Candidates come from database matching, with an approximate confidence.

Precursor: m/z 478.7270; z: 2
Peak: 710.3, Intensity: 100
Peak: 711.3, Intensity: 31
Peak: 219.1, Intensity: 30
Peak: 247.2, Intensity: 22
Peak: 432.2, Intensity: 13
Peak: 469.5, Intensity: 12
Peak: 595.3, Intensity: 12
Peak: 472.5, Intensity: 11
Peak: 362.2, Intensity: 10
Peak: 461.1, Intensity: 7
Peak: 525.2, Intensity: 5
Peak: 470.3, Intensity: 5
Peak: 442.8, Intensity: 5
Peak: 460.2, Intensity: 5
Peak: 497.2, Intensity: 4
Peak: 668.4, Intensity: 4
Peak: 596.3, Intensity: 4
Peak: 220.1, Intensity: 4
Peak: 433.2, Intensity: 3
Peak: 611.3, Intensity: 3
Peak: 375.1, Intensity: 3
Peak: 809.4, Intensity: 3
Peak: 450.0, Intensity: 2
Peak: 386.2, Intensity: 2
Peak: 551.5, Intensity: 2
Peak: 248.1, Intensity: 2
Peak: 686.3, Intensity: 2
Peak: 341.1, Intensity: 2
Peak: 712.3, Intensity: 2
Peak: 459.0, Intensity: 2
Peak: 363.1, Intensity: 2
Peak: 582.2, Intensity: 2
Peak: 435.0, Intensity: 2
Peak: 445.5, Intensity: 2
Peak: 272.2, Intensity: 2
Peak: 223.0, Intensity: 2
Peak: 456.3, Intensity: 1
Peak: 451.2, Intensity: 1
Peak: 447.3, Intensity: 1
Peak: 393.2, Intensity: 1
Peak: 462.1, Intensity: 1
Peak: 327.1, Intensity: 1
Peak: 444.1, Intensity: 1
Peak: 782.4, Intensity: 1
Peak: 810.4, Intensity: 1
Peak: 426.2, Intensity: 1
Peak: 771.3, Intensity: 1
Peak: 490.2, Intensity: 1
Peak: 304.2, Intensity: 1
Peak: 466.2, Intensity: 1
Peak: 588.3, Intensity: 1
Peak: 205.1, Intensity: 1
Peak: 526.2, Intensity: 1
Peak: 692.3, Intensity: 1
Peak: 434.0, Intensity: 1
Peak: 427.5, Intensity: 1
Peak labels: 375.1 y3 +AER | 432.2 y4 +G | 595.3 y5 +Y | 710.3 y6 +D | 809.4 y7 +V | 247.2 b2 +FV | 362.2 b3 +D | 525.2 b4 +Y | 219.1 a2 | 497.2 a4 | 469.5 parent-H2O++ | 363.1 b3 M+1 | 433.2 y4 M+1 | 526.2 b4 M+1 | 596.3 y5 M+1 | 711.3 y6 M+1 | 810.4 y7 M+1
Top candidate: FVDYGAER - 99%
Mods: none
Calculated monoisotopic mass: 955.4399 Da
Share of listed intensity explained: 74%
Protein match: Ribonuclease E (rne, P21513)
Protein positions: 57-64
Neutral mass: 955.439 Da
Cleavage: one end was not made by the enzyme

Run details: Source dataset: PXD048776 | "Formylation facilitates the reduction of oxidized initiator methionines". Sample organism: Escherichia coli. Sample details: method: C18 nanoLC, Orbitrap Fusion Lumos, positive mode, DDA CID. Digestion was done with trypsin. Precursors were fragmented using CID. Fragment masses are of low resolution, good to about 0.5 m/z.